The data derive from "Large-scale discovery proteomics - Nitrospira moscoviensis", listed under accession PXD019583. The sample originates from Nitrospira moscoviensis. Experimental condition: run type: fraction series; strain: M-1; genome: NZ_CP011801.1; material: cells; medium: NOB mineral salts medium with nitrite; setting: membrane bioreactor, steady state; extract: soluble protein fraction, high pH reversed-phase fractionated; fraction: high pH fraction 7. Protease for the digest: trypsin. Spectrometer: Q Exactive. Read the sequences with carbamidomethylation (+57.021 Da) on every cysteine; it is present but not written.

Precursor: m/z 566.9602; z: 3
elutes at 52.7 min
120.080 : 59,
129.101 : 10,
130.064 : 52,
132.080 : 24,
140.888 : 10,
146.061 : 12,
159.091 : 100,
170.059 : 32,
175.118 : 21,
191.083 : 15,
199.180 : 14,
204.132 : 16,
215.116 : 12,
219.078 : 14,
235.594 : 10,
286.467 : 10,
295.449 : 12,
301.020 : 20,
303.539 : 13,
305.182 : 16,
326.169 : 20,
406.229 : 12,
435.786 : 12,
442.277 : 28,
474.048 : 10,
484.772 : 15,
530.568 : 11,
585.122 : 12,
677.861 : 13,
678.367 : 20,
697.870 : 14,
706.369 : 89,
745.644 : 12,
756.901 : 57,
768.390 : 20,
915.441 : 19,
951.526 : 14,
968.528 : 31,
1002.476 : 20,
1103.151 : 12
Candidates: {"WTGTERPPGGFAPLGR": 0.90}
Modifications: none | Elemental formula: C77H115N23O21 | Calculated monoisotopic mass: 1697.8638 Da | Intensity explained: 50% | Bonds covered: 6 of 15 | Protein match: Transporter (NITMOv2_1524, A0A0K2GAR2) | Species: Nitrospira moscoviensis | Order taken from the database: T4-R6, P7-A12, P13-G15
Fragment matches:
| m/z | ion |
|---|---|
| 120.080 | immonium F |
| 159.091 | immonium W |
| 175.118 | y1 |
| 215.116 | y2-17 |
| 442.277 | y4 |
| 484.772 | y10(2+) |
| 677.861 | y13(2+) |
| 678.367 | y13(2+)+i |
| 697.870 | y14-17(2+) |
| 706.369 | y14(2+) |
| 756.901 | y15(2+) |
| 968.528 | y10 |